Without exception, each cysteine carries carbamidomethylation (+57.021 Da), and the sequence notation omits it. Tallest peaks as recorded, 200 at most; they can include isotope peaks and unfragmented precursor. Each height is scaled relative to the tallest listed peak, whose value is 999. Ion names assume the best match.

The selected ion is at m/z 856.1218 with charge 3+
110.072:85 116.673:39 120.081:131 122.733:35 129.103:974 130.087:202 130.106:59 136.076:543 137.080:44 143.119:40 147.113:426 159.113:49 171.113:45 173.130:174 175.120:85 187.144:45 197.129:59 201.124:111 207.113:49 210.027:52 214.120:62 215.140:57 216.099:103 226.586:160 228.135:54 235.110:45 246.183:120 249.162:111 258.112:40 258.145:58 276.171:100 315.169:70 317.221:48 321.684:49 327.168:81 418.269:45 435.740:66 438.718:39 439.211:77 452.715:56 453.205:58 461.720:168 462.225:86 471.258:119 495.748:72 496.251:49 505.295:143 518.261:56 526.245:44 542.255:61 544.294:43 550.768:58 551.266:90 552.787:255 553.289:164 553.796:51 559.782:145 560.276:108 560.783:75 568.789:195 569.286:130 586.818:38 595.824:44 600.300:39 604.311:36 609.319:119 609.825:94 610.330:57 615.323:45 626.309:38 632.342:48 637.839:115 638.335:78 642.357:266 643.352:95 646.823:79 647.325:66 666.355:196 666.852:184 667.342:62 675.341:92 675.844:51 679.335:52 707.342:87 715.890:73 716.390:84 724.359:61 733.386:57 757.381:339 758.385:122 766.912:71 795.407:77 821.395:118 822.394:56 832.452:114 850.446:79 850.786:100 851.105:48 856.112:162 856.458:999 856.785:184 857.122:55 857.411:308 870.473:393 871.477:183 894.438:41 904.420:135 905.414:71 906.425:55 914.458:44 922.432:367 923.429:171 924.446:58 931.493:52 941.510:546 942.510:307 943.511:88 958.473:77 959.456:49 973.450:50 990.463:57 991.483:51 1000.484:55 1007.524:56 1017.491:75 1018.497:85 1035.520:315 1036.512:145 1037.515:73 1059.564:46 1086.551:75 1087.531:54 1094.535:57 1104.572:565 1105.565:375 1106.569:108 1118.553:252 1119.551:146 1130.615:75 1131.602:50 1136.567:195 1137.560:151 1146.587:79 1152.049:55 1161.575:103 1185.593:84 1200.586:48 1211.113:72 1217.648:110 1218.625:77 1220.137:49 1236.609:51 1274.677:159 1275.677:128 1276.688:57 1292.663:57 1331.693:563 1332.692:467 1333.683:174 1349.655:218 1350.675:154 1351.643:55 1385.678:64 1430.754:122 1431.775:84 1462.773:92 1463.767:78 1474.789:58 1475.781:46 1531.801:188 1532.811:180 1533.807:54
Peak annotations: 147.113 [y1 +K] | 246.183 [y2 +V] | 317.221 [y3 +A] | 159.113 [y3^2+] | 418.269 [y4 +T] | 505.295 [y5 +S] | 642.357 [y6 +H] | 321.684 [y6^2+] | 757.381 [y7 +D] | 870.473 [y8 +I] | 435.740 [y8^2+] | 941.510 [y9 +A] | 471.258 [y9^2+] | 1104.572 [y10 +Y] | 552.787 [y10^2+] | 1217.648 [y11 +L] | 609.319 [y11^2+] | 1274.677 [y12 +G] | 637.839 [y12^2+] | 1331.693 [y13 +G] | 666.355 [y13^2+] | 1430.754 [y14 +V] | 715.890 [y14^2+] | 1531.801 [y15 +T] | 276.171 [b2 +KF] | 707.342 [b6] | 821.395 [b7 +N] | 922.432 [b8 +T] | 461.720 [b8^2+] | 1035.520 [b9 +I] | 518.261 [b9^2+] | 1136.567 [b10 +T] | 568.789 [b10^2+] | 1292.663 [b12 +VG] | 646.823 [b12^2+] | 1349.655 [b13 +G] | 675.341 [b13^2+] | 1462.773 [b14 +L] | 129.103 [y1-H2O] | 130.087 [y1-NH3] | 201.124 [y4-NH3^2+] | 1086.551 [y10-H2O] | 1087.531 [y10-NH3] | 1211.113 [y23-NH3^2+] | 560.276 [b5-H2O] | 904.420 [b8-H2O] | 452.715 [b8-H2O^2+] | 453.205 [b8-NH3^2+] | 1017.491 [b9-H2O] | 1018.497 [b9-NH3] | 1118.553 [b10-H2O] | 559.782 [b10-H2O^2+] | 1218.625 [b11-NH3] | 1152.049 [b22-H2O^2+] | 894.438 [a8] | 1007.524 [a9] | 850.446 [precursor-NH3^3+] | 856.112 [precursor^3+] | 143.119 [internal GL-CO] | 171.113 [internal GL] | 187.144 [internal TI-CO] | 197.129 [internal TI-H2O] | 207.113 [internal FS-CO] | 214.120 [internal VGG] | 215.140 [internal TI] | 216.099 [internal TN] | 228.135 [internal GGL] | 235.110 [internal FS] | 258.145 [internal TVG] | 315.169 [internal TVGG] | 110.072 [imm(H)] | 120.081 [imm(F)] | 136.076 [imm(Y)] | 130.106 [y1-H2O iso1] | 137.080 [imm(Y) iso1] | 462.225 [b8^2+ iso1] | 553.289 [y10^2+ iso1] | 569.286 [b10^2+ iso1] | 609.825 [y11^2+ iso1] | 610.330 [y11^2+ iso2] | 638.335 [y12^2+ iso1] | 647.325 [b12^2+ iso1] | 666.852 [y13^2+ iso1] | 675.844 [b13^2+ iso1] | 716.390 [y14^2+ iso1] | 758.385 [y7 iso1] | 822.394 [b7 iso1] | 850.786 [precursor-NH3^3+ iso1] | 871.477 [y8 iso1] | 923.429 [b8 iso1] | 942.510 [y9 iso1] | 943.511 [y9 iso2] | 1119.551 [b10-H2O iso1] | 1137.560 [b10 iso1] | 1275.677 [y12 iso1] | 1276.688 [y12 iso2] | 1332.692 [y13 iso1] | 1463.767 [b14 iso1] | 1532.811 [y15 iso1] | 1533.807 [y15 iso2]
Best match: KFSTNENTITVGGLYAIDHSTAVK
Probability correct: 0.90
Modifications: none
Calculated monoisotopic mass: 2565.3075 Da
Error: +14.1 ppm
Explained intensity: 70%
Bond coverage: 19 of 23
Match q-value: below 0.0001
Precursor neutral mass: 2565.344 Da
Order not shown by the fragments: K1-F2, S3-E6

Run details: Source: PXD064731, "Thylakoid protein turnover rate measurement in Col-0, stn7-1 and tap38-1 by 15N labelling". Species: Arabidopsis thaliana. The sample: strain: Col-0; genotype: wild type; treatment: 15N metabolic labelling. The proteins underwent trypsin digestion. Fragment spectra were generated by HCD and measured on Orbitrap Exploris 240.